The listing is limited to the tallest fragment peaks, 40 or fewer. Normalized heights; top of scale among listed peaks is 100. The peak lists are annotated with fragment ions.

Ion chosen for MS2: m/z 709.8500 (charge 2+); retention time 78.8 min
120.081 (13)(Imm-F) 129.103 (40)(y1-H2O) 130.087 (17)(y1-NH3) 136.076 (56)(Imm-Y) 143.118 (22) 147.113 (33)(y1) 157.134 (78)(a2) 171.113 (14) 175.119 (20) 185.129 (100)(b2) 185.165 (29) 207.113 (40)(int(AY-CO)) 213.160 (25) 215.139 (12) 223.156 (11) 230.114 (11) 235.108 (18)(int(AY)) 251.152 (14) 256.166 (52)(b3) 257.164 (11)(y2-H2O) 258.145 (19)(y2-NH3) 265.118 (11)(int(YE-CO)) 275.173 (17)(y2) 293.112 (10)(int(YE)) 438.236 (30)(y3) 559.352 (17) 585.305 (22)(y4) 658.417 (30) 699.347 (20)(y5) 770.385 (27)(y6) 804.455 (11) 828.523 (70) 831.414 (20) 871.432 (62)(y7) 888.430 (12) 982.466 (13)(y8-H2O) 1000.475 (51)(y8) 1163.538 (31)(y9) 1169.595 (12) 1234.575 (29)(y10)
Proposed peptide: ALAYETANFYQK (prob. 0.99)
Modifications: none
Chemical formula: C66H95N15O20
Calculated mass: 1417.6878 Da
Mass error: -1.6 ppm
Matched intensity: 71%
Residues the ladder does not order: A1-L2

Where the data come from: Organism(s): Homo sapiens. Sample details: run type: fraction series; strain: HEK293; material: cells; dose: 250 µg peptide; fraction: 05. Tandem mass spectra were obtained by HCD.